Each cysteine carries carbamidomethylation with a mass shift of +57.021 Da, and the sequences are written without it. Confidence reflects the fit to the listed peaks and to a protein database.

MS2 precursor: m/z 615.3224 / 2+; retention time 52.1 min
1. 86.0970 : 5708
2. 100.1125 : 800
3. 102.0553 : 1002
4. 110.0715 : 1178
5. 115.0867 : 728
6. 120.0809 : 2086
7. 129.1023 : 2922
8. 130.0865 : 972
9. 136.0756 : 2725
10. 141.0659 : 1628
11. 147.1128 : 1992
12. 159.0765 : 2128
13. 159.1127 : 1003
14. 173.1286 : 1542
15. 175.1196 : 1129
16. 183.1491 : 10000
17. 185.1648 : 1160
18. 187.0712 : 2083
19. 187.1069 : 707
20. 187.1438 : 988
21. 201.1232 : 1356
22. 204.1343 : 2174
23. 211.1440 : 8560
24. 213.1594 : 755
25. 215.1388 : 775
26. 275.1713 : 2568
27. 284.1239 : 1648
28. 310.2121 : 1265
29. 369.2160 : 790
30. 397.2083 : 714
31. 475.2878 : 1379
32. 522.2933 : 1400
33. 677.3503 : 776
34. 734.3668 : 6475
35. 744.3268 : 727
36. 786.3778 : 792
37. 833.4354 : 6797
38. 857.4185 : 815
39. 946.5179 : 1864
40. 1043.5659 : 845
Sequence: GEPLVGSDSLAGK
Estimated confidence: 99%
Mods: none | Molecular formula: C52H88N14O20 | Theoretical neutral mass: 1228.6299 Da | Precursor mass error: +0.3 ppm | Bonds covered: 9 of 12 | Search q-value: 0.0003
Peak identities: 147.11 y1, 204.13 y2, 275.17 y3, 475.29 y5, 677.35 y7, 734.37 y8, 833.44 y9, 946.52 y10, 1043.57 y11, 522.29 y11 2+, 187.07 b2, 284.12 b3, 397.21 b4, 129.10 y1-H2O, 130.09 y1-NH3, 187.11 y2-NH3, 159.08 a2, 369.22 a4, 173.13 internal SL-CO, 183.15 internal PL-CO, 185.16 internal LV-CO, 201.12 internal SL, 211.14 internal PL, 213.16 internal LV, 310.21 internal PLV, 86.10 immonium L/I, 102.06 immonium E

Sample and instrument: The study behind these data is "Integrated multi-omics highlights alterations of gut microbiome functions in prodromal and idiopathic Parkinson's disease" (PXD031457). Sample conditions: organism: human gut metagenome; material: feces. The peptides result from digestion with trypsin. Spectrometer: Q Exactive HF.